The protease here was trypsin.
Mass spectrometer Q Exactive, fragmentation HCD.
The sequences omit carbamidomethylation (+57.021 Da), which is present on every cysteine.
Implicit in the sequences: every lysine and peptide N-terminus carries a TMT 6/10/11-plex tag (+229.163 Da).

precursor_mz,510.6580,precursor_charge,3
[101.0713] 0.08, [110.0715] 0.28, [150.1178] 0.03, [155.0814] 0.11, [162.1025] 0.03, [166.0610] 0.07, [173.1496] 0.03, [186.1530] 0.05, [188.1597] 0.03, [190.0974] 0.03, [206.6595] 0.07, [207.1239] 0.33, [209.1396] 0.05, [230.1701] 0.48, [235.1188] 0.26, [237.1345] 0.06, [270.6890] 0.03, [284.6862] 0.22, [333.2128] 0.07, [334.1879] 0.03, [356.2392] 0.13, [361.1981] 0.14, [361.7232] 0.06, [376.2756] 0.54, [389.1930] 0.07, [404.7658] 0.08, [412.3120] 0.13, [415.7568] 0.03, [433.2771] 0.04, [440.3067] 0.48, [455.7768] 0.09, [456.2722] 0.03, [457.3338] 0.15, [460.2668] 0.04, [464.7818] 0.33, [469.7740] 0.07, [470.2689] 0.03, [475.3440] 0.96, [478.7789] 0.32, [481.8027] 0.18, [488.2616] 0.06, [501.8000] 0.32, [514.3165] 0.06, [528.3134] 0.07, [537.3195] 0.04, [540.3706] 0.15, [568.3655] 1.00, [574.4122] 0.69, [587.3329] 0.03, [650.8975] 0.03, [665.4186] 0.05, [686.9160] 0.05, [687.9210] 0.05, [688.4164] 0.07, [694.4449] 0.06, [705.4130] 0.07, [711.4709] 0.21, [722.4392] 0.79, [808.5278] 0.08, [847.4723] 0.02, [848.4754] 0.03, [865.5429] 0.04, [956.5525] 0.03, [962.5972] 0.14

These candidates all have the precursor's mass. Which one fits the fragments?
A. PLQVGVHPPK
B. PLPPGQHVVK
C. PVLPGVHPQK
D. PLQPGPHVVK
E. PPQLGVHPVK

Answer: D (PLQPGPHVVK).

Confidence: almost certain
Identified fragments:
101.07 → imm. Q
110.07 → imm. H
155.08 → int PG
207.12 → int PH-CO
209.14 → int HV-CO
230.17 → cleaved tag
235.12 → int PH
237.13 → int HV
334.19 → int PHV
356.24 → y4++
376.28 → y1+
389.19 → int PGPH
404.77 → y5++
412.31 → a2+
433.28 → y6++
440.31 → b2+
457.33 → y2-H2O+
469.77 → b7-H2O++
470.27 → b7-NH3++
475.34 → y2+
478.78 → b7++
481.80 → y7++
488.26 → int PGPHV
528.31 → b8++
537.32 → y8-NH3++
540.37 → a3+
568.37 → b3+
574.41 → y3+
587.33 → int PGPHVV
665.42 → b4+
694.44 → y4-NH3+
705.41 → b5-NH3+
711.47 → y4+
722.44 → b5+
808.53 → y5+
865.54 → y6+
956.55 → b7+
962.60 → y7+